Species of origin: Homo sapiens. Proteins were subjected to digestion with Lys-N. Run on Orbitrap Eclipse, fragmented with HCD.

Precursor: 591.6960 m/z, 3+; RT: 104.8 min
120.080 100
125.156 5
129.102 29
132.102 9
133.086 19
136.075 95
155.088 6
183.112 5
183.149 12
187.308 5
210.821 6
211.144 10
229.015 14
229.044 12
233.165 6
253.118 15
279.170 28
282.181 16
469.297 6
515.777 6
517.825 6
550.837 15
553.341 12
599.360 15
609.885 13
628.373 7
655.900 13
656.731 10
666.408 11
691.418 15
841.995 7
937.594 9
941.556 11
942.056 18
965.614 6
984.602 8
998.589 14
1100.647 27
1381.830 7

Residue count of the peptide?
The peptide is 15 residues long.

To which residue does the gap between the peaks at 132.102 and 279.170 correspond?
A residue mass of 147.068, that of phenylalanine (F), matches the observed gap of 147.068.

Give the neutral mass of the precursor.
Mass (neutral) 1772.066 Da, computed as (m/z − 1.00728) × 3.

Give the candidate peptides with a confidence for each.
KRLQVAQLYPIAIFI, 99%

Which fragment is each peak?
120.080 is imm F, 132.102 is y1, 136.075 is imm Y, 183.149 is internal-PI-CO, 211.144 is internal-PI, 279.170 is y2, 282.181 is internal-PIA, 469.297 is b8(2+), 550.837 is b9(2+), 599.360 is b10(2+), 655.900 is b11(2+), 691.418 is b12(2+), 937.594 is b8, 1100.647 is b9, 1381.830 is b12

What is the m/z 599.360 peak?
m/z 599.360 is due to b10(2+), that is, the first 10 residues (KRLQVAQLYP), charge 2+.

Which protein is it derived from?
Disks large homolog 2 (DLG2, Q15700), residues 782 to 796.

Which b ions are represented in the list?
b8, b9, b10, b11 and b12.

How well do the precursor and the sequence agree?
From the calculated m/z, 591.6977, an error of -2.9 ppm follows.